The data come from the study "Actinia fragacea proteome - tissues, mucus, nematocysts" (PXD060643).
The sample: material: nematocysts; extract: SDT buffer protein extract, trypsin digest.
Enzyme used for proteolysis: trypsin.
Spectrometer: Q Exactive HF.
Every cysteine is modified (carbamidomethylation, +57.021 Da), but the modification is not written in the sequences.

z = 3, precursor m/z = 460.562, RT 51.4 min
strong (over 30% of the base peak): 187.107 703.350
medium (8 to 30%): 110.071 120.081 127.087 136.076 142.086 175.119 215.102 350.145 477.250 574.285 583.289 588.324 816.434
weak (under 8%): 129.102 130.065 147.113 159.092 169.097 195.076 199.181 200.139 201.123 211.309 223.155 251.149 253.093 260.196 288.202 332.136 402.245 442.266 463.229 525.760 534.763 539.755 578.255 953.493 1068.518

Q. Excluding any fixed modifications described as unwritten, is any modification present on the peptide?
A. None to report.

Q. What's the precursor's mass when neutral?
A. Neutral mass = 3 × (m/z − 1.00728) = 1378.664 Da.

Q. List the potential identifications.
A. DVPDHIDWNIR
How sure: confident

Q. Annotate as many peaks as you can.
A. 110.071 is immonium H, 159.092 is immonium W, 175.119 is y1, 187.107 is a2, 215.102 is b2, 223.155 is internal HI-CO, 251.149 is internal HI, 253.093 is internal DH, 288.202 is y2, 350.145 is internal PDH, 402.245 is y3, 463.229 is internal PDHI, 477.250 is y7++, 525.760 is y8-H2O++, 534.763 is y8++, 574.285 is y9-H2O++, 578.255 is internal PDHID, 583.289 is y9++, 588.324 is y4, 703.350 is y5, 816.434 is y6, 953.493 is y7, 1068.518 is y8